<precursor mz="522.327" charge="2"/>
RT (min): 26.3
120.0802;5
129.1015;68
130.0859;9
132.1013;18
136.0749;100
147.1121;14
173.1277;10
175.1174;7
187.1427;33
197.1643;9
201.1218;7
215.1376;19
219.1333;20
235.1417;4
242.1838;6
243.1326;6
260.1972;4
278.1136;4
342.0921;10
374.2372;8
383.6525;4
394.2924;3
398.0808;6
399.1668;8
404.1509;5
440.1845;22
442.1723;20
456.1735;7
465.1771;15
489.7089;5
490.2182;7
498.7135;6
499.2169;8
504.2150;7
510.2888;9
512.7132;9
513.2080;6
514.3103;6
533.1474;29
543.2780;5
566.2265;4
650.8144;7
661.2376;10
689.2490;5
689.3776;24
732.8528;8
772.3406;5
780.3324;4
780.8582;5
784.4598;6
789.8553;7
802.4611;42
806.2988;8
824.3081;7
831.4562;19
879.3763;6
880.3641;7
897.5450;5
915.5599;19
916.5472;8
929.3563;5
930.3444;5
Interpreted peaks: 147.1121 y1 +K; 260.1972 y2 +I; 374.2372 y3 +N; 689.3776 y6 +SEV; 802.4611 y7 +I; 915.5599 y8 +L; 242.1838 b2 +KL; 784.4598 b7; 897.5450 b8 +I; 129.1015 y1-H2O; 130.0859 y1-NH3
First choice: KLISEVNIK - 98%
Mods: none | Elemental formula: C47H86N12O14 | Monoisotopic mass: 1042.6386 Da | Share of listed intensity explained: 27% | From protein: phenylalanine--tRNA ligase (fars-1, Q9GYS8)

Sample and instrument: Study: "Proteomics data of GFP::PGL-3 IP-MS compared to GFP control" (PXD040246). Sample source (organism): Caenorhabditis elegans. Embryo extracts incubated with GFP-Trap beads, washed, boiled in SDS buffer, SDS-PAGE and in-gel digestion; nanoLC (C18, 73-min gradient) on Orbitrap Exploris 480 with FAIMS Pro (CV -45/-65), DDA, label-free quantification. For digestion, trypsin was used. Mass spectrometer Orbitrap Exploris 480, fragmentation HCD.